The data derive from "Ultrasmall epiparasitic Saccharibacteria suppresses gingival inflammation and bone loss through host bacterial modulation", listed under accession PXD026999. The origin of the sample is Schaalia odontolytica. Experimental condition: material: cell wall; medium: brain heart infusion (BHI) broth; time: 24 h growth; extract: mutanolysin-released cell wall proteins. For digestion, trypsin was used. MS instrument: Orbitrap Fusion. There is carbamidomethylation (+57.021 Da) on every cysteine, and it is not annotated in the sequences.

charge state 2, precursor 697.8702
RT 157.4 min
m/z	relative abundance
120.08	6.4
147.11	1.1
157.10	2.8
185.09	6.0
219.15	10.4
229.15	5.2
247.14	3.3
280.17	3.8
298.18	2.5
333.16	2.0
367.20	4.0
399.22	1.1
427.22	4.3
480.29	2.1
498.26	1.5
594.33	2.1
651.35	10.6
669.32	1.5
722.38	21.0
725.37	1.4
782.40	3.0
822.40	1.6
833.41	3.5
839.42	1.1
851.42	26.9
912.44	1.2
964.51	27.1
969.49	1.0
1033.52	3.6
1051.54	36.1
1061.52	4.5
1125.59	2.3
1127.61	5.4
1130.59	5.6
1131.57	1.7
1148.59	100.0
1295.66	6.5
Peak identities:
120.08 → immonium F
147.11 → y1
157.10 → internal PS-CO
185.09 → internal PS
219.15 → a2
247.14 → b2
280.17 → internal PSL-H2O
298.18 → internal PSL
367.20 → y3
427.22 → internal PSLE
480.29 → y4
498.26 → internal PSLEA
594.33 → y5
651.35 → y6
722.38 → y7
833.41 → y8-H2O
851.42 → y8
964.51 → y9
1033.52 → y10-H2O
1051.54 → y10
1130.59 → y11-H2O
1131.57 → y11-NH3
1148.59 → y11
1295.66 → y12
Call: VFPSLEAGNIGYK
Match confidence: high
Competing matches: none
Modifications: none | Molecular formula: C65H99N15O19 | Monoisotopic mass: 1393.7242 Da | Matched intensity: 90% | Observed mass: 1393.726 Da | Cleavage: one end was not made by the enzyme | Stretches of unproven order: G11-Y12